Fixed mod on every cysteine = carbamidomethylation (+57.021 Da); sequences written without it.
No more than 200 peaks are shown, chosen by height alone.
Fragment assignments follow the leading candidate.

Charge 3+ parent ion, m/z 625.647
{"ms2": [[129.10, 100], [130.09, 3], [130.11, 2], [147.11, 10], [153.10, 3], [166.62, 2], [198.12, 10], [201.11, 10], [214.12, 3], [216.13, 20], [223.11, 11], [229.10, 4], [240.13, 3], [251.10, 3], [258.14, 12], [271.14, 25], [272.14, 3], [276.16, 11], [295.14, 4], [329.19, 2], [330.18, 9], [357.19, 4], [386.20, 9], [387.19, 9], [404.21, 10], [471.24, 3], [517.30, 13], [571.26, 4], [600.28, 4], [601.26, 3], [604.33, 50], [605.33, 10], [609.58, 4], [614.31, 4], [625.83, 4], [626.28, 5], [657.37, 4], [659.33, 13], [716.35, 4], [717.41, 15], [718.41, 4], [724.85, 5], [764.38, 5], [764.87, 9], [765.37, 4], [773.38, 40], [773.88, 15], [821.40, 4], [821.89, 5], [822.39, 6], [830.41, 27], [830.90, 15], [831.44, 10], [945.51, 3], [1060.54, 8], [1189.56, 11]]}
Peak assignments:
147.11: y1 +K
276.16: y2 +E
404.21: y3 +Q
517.30: y4 +L
604.33: y5 +S
717.41: y6 +L
1060.54: y9 +DNN
1189.56: y10 +E
659.33: y11++ +K
724.85: y12++ +M
773.38: y13++ +P
330.18: b2 +SK(+114.04)
214.12: b3++ +P
129.10: y1-H2O
130.09: y1-NH3
258.14: y2-H2O
386.20: y3-H2O
387.19: y3-NH3
716.35: y12-NH3++
764.38: y13-H2O++
764.87: y13-NH3++
571.26: b9-NH3++
201.11: int. PM-CO
229.10: int. PM
357.19: int. PMK
471.24: int. K(+114.04)PM
130.11: y1-H2O M+1
605.33: y5 M+1
773.88: y13++ M+1
Putative peptide: SK(+114.04)PMKEDNNLSLQEK - 98%
Modified residues: a diglycine remnant of ubiquitin on K2; Bonds covered: 11 of 14; Protein: Ras GTPase-activating-like protein IQGAP1 (Iqgap1, Q9JKF1); Position in protein: 1441-1455; Organism: Mus musculus; Order taken from the database: S1-K2, D7-N9

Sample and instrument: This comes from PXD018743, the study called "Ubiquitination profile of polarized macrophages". Source organism: Mus musculus. Sample conditions: material: macrophages; treatment: vehicle (PBS); extract: K-ε-GG ubiquitin remnant peptide enrichment. Digestion of the proteins employed trypsin. The mass spectrometer used was Q Exactive, with HCD as the fragmentation method.